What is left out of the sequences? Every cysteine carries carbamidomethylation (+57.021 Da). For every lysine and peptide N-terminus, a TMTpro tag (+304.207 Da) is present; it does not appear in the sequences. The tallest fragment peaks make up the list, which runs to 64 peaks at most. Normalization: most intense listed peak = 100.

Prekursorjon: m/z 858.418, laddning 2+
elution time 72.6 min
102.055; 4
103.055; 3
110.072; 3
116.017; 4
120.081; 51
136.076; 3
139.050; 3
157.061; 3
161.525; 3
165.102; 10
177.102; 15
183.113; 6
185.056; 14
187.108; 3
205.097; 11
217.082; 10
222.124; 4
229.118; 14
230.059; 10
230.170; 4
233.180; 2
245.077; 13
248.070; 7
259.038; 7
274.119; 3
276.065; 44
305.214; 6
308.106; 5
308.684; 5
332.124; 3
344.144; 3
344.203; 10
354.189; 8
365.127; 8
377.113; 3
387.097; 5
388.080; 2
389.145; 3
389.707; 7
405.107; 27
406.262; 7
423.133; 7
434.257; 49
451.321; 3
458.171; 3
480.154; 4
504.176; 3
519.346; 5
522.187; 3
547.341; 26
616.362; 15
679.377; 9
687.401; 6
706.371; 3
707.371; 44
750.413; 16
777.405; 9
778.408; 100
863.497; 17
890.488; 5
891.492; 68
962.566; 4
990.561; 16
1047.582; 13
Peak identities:
mz,ion
522.187,y4+
434.257,b1+
547.341,b2+
707.371,b3+
778.408,b4+
891.492,b5+
990.561,b6+
1047.582,b7+
229.118,y2-H2O+
344.144,y3-H2O+
504.176,y4-H2O+
406.262,a1+
519.346,a2+
679.377,a3+
750.413,a4+
863.497,a5+
962.566,a6+
177.102,internal-GF-CO
205.097,internal-GF
217.082,internal-DE-CO
245.077,internal-DE
248.070,internal-CD-CO
276.065,internal-CD
308.106,internal-FC
365.127,internal-GFC
387.097,internal-CDE-H2O
405.107,internal-CDE
423.133,internal-FCD
480.154,internal-GFCD
102.055,imm E
120.081,imm F
305.214,cleaved tag
Candidate: EICALVGFCDEV
How sure: 99%
Other contenders: n/a
Theoretical neutral mass: 1714.8231 Da
Backbone bonds with an ion: 8 of 11
Taxon: Homo sapiens
Observed mass: 1714.821 Da
Specificity: one end was not made by the enzyme
Residues whose order the peaks leave open: C9-V12

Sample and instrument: Species: Homo sapiens. Recorded for this sample: strain: HEK293; material: cells; fraction: 8. Proteins were proteolysed with trypsin. Run on Q Exactive, fragmented with HCD.